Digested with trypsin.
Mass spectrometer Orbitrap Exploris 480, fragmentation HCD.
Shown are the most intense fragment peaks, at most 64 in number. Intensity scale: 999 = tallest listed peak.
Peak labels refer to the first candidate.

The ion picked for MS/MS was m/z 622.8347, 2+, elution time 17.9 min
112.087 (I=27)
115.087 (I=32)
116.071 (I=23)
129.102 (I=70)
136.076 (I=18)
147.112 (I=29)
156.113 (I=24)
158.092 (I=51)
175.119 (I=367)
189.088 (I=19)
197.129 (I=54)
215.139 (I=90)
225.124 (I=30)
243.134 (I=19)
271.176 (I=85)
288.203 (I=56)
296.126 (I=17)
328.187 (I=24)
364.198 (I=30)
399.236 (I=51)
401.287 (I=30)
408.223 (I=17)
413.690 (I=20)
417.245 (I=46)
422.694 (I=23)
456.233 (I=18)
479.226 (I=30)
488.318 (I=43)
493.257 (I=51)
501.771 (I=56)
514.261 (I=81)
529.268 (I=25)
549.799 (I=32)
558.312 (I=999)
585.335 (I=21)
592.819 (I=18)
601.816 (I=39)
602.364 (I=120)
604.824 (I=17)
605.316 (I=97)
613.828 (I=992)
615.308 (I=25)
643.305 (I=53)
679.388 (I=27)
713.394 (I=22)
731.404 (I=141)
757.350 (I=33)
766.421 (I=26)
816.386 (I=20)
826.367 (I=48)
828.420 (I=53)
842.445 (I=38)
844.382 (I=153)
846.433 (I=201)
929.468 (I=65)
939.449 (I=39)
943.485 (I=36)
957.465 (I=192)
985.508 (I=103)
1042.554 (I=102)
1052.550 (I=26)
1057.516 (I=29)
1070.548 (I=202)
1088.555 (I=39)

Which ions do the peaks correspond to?
112.087 -> imm. R-17, 158.092 -> y1-17, 175.119 -> y1, 215.139 -> a2, 225.124 -> b2-18, 243.134 -> b2, 271.176 -> y2-17, 288.203 -> y2, 399.236 -> b3, 401.287 -> y3, 413.690 -> b7-18(2+), 422.694 -> b7(2+), 488.318 -> y4, 493.257 -> y8-17(2+), 501.771 -> y8(2+), 514.261 -> b4, 549.799 -> y9-17(2+), 558.312 -> y9(2+), 585.335 -> y5-17, 602.364 -> y5, 613.828 -> precursor-18(2+), 615.308 -> a5, 643.305 -> b5, 713.394 -> y6-18, 731.404 -> y6, 757.350 -> b6, 816.386 -> a7, 826.367 -> b7-18, 828.420 -> y7-18, 844.382 -> b7, 846.433 -> y7, 929.468 -> a8, 939.449 -> b8-18, 957.465 -> b8, 985.508 -> y8-17, 1042.554 -> a9, 1070.548 -> b9

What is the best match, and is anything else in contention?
{"ELRDENSILR": 0.99}